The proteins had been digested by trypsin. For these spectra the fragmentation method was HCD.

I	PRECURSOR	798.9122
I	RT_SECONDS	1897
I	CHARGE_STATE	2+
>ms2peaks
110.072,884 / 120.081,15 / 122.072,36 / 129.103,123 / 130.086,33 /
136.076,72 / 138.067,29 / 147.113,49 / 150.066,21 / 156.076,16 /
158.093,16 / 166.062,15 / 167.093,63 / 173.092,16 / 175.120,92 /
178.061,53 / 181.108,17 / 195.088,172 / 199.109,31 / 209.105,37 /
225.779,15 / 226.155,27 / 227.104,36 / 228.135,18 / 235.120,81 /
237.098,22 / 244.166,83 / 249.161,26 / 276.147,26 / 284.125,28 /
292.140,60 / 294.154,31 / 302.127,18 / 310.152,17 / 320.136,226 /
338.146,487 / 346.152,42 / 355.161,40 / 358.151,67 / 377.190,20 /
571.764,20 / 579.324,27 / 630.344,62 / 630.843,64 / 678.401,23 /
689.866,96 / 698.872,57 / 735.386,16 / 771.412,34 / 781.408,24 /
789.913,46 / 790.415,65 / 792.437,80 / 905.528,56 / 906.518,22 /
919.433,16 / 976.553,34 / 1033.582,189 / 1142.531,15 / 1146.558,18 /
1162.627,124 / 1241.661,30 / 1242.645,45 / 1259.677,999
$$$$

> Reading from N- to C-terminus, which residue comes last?
Arginine, symbol R.

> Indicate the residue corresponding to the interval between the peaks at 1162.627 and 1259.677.
With a residue mass of 97.053, proline (P) matches the gap of 97.050.

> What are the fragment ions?
y1 +R = 175.120 | y4 +QIY = 579.324 | y5 +V = 678.401 | y6 +N = 792.437 | y7 +I = 905.528 | y8 +A = 976.553 | y9 +G = 1033.582 | y10 +E = 1162.627 | y11 +P = 1259.677 | y11++ = 630.344 | y12++ +H = 698.872 | b3 +EAH = 338.146 | b9 = 919.433 | b11 +VQ = 1146.558 | y1-NH3 = 158.093 | y11-H2O = 1241.661 | y11-NH3 = 1242.645 | y12-H2O++ = 689.866 | b3-H2O = 320.136 | a2 = 173.092 | a3 = 310.152 | p-H2O++ = 789.913 | internal AH-CO = 181.108 | internal PE-CO = 199.109 | internal AH = 209.105 | internal PE = 227.104 | internal IN = 228.135 | internal HP = 235.120 | internal PEG = 284.125 | internal PEGA = 355.161 | imm H = 110.072 | imm Y = 136.076 | y11++ iso1 = 630.843 | p-H2O++ iso1 = 790.415

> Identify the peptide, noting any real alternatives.
EAHPEGAINVQIYR
Confidence: almost certain, 99%

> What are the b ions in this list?
b3, b9 and b11.

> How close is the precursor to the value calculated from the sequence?
By calculation the m/z is 798.9101, which means an error of +2.7 ppm.

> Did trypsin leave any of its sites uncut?
Missed cleavages: none.

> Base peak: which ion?
It is y11 at m/z 1259.677: the last 11 residues (PEGAINVQIYR), charge 1+.